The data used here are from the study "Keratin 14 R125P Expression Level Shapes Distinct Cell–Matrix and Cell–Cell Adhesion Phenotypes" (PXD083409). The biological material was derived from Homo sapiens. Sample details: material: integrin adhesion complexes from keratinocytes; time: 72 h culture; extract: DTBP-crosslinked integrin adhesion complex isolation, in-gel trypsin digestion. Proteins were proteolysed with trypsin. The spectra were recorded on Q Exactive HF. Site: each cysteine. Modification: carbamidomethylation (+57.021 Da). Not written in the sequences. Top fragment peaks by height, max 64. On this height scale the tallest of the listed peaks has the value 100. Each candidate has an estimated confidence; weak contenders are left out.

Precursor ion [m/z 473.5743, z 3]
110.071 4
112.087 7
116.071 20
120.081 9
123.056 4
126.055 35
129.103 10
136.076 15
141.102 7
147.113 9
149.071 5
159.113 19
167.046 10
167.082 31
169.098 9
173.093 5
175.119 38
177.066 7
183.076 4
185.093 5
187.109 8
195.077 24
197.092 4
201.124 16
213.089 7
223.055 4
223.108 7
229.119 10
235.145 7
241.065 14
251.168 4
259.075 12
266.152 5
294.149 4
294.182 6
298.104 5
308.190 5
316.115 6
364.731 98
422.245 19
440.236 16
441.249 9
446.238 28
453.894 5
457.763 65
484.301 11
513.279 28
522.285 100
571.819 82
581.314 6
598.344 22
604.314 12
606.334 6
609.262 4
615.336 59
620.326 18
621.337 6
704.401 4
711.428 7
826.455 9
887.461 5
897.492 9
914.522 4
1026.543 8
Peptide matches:
- [+42.0106]-M[+15.9949]SVEADINGLRR, probable
Precursor mass error: +1.9 ppm
Share of listed intensity explained: 65%
Backbone bonds with an ion: 9 of 11
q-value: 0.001
Peak labels:
m/z 175.119: y1
m/z 251.168: y4(2+)
m/z 308.190: y5(2+)
m/z 364.731: y6(2+)
m/z 422.245: y7(2+)
m/z 914.522: y8
m/z 457.763: y8(2+)
m/z 522.285: y9(2+)
m/z 571.819: y10(2+)
m/z 615.336: y11(2+)
m/z 484.301: y4-17
m/z 598.344: y5-17
m/z 711.428: y6-17
m/z 826.455: y7-17
m/z 897.492: y8-17
m/z 1026.543: y9-17
m/z 513.279: y9-18(2+)
m/z 606.334: y11-18(2+)
m/z 213.089: b2-64
m/z 259.075: b2-18
m/z 159.113: int SV-28
m/z 169.098: int SV-18
m/z 187.109: int SV
m/z 201.124: int VE-28
m/z 229.119: int VE
m/z 298.104: int EAD-18
m/z 316.115: int EAD
m/z 112.087: imm. R-17